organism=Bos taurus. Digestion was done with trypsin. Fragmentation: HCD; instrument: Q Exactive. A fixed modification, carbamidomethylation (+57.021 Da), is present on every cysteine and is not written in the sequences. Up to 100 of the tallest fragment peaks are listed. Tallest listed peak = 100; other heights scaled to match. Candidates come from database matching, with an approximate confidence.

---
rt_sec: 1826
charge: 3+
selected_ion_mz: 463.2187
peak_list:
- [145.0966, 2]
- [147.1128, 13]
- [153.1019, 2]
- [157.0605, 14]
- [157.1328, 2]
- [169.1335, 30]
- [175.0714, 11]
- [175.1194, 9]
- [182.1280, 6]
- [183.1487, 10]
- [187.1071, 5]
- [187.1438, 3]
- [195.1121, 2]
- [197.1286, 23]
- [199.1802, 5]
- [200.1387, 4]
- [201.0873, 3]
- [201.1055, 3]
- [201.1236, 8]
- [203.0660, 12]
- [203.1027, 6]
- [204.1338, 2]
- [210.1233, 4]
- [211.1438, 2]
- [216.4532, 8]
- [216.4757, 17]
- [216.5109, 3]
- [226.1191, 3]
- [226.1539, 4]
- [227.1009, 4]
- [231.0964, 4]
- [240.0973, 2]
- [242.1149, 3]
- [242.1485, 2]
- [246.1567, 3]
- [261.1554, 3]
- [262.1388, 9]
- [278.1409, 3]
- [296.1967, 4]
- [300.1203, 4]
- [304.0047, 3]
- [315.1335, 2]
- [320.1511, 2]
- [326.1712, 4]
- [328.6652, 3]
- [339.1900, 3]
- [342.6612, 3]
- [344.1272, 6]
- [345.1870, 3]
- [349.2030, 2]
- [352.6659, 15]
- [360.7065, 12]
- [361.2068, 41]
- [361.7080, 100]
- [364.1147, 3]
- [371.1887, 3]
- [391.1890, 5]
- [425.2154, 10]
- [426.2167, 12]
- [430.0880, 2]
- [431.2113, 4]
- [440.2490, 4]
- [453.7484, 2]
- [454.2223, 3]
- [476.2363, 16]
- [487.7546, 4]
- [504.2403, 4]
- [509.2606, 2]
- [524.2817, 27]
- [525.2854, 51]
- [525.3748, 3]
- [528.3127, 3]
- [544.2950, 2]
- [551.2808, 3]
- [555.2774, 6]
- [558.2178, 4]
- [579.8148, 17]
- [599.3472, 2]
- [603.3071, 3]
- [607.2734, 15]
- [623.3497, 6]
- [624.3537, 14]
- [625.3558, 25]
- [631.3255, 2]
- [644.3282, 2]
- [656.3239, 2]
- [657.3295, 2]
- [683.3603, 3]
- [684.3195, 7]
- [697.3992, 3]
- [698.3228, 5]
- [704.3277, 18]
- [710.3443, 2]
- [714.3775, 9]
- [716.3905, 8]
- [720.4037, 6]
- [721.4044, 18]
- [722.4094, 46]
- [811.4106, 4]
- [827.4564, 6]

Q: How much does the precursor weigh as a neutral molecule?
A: The value is 1386.634 Da, the product of (m/z − 1.00728) and 3.

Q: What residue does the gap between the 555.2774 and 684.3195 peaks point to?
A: Subtraction gives 129.0421, which matches the residue mass of glutamate (E) (129.0426).

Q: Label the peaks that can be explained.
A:
y1	147.1128
b2	226.1539
y2	262.1388
b5++	278.1409
b6++	342.6612
y6++	352.6659
y3	361.2068
b7++	391.1890
b4	440.2490
y4	476.2363
b5	555.2774
y5	607.2734
a6	656.3239
b6	684.3195
y6	704.3277

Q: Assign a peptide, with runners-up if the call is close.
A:
1) PKVDDEPMDVDK (almost certain, 99%)

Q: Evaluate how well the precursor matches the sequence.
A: theoretical_mz=463.2185; error=+0.4 ppm.

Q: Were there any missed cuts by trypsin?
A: Missed cleavage count: 1; located after K2.

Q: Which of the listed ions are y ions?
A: y1, y2, y3, y4, y5 and y6.

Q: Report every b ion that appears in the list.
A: b2, b4, b5, b6 and b7.